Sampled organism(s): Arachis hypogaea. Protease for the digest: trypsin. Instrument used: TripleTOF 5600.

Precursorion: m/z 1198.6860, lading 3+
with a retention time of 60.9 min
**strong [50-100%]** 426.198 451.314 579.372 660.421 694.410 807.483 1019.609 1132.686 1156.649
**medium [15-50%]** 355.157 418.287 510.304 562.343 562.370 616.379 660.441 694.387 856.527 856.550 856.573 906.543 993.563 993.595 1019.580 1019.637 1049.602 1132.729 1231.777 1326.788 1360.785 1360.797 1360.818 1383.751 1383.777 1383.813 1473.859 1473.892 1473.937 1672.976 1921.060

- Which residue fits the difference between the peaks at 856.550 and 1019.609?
  Taking the difference yields 163.059, in agreement with tyrosine (Y), residue mass 163.063.

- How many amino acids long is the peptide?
  Residues: 27.

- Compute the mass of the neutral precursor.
  Using (m/z − 1.00728) × 3, the mass is 3593.036 Da.

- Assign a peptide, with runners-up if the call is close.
    (itraq8)-LLEPVYLVEIQAPEQALGGIYSVLN(deam)QK(itraq8)	0.98

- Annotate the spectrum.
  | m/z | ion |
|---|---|
| 355.157 | internal-PEQ |
| 426.198 | internal-QAPE |
| 451.314 | y1 |
| 562.343 | y2-NH3 |
| 579.372 | y2 |
| 660.421 | b3 |
| 694.410 | y3 |
| 807.483 | y4 |
| 856.550 | b5 |
| 906.543 | y5 |
| 993.595 | y6 |
| 1019.609 | b6 |
| 1132.686 | b7 |
| 1156.649 | y7 |
| 1231.777 | b8 |
| 1360.797 | b9 |
| 1383.777 | y10 |
| 1473.892 | b10 |
| 1672.976 | b12 |

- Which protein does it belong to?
  Tr-type G domain-containing protein (Ahy_B08g091358, A0A444Y212), residues 854 to 880; the same sequence is also encoded elsewhere (other genes: 5).

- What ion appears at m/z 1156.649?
  What appears at m/z 1156.649 is y7, namely the last 7 residues (YSVLNQK), charge 1+.

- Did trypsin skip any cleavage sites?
  None were missed.